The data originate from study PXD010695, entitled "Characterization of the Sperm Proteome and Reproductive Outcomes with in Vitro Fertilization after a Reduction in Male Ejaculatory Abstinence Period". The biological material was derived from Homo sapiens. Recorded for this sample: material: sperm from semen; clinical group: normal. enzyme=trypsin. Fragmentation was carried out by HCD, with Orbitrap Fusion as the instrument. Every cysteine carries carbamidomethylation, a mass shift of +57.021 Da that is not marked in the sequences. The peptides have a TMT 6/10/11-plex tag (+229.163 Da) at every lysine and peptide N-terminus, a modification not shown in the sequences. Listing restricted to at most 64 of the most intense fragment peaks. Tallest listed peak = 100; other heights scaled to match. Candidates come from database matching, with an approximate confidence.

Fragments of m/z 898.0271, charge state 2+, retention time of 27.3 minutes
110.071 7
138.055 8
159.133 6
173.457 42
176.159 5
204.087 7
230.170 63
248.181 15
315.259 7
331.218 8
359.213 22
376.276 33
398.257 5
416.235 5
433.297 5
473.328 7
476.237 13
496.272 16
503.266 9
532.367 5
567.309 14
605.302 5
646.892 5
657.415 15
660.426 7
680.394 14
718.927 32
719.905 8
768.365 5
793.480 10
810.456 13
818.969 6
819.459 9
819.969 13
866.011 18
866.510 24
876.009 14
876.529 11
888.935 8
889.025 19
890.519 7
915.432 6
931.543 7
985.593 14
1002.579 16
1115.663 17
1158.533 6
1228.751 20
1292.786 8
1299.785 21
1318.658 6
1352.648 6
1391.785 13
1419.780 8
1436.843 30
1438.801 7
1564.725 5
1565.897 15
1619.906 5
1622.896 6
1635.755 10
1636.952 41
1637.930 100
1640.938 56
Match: GESPPLPLDNLGK
Confidence in the match: probable
Other candidates: none in contention
Modifications: only the fixed ones
Chemical formula: C75[13C]8H137N17[15N]2O24
Cleavages seen: 6 of 12
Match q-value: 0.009
Protein's organism: Homo sapiens
Neutral mass: 1794.040 Da
Residues whose order the peaks leave open: G1-E2, P4-L6, P7-D9, N10-L11
Peak labels:
* 230.170 = tag ion
* 376.276 = y1
* 416.235 = b2
* 433.297 = y2
* 503.266 = b3
* 646.892 = y10++
* 660.426 = y4
* 810.456 = b6
* 889.025 = parent-H2O++
* 985.593 = y7
* 1002.579 = b8-H2O
* 1292.786 = y10
* 1419.780 = b12